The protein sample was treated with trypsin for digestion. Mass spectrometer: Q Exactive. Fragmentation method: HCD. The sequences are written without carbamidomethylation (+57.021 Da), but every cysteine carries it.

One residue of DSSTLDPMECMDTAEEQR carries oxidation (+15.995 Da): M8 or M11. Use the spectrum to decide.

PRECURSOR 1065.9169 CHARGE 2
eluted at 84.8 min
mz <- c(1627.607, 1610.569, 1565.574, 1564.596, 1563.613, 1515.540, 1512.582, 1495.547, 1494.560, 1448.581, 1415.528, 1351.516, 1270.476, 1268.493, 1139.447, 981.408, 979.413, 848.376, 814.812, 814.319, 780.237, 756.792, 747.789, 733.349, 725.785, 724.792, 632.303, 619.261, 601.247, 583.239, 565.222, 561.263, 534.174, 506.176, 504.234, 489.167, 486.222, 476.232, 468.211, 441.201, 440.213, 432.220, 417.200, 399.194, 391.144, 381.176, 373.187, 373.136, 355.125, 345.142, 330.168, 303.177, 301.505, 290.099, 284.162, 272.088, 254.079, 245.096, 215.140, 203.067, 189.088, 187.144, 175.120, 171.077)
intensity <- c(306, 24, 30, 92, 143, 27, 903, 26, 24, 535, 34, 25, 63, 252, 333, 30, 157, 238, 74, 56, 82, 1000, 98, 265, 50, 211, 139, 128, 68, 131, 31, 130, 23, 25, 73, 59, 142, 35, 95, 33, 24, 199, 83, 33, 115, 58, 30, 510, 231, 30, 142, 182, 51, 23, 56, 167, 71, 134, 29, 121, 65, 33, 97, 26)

What is seen for y8 at 979.413, y9 at 1139.447 and y10 at 1268.493 fits M8 and does not fit M11. The location is M8: DSSTLDPM[Oxidation]ECMDTAEEQR.

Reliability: 0.99
Peak labels:
171.077	ST-H2O internal
175.120	y1
187.144	TL-CO internal
189.088	ST internal
203.067	b2
215.140	TL internal
245.096	PM[Oxidation] internal
272.088	b3-H2O
290.099	b3
303.177	y2
330.168	TLD internal
373.136	b4-H2O
391.144	b4
417.200	STLD internal
432.220	y3
486.222	b5-H2O
489.167	DPM[Oxidation]E internal
504.234	b5
534.174	PM[Oxidation]EC internal
561.263	y4
601.247	b6-H2O
619.261	b6
632.303	y5
724.792	y12-CH4SO++
733.349	y6
747.789	y12-H2O++
756.792	y12++
780.237	PM[Oxidation]ECMD internal
848.376	y7
979.413	y8
1139.447	y9
1268.493	y10
1415.528	y11
1448.581	y12-CH4SO
1494.560	y12-H2O
1495.547	y12-NH3
1512.582	y12
1563.613	y13-CH4SO
1610.569	y13-NH3
1627.607	y13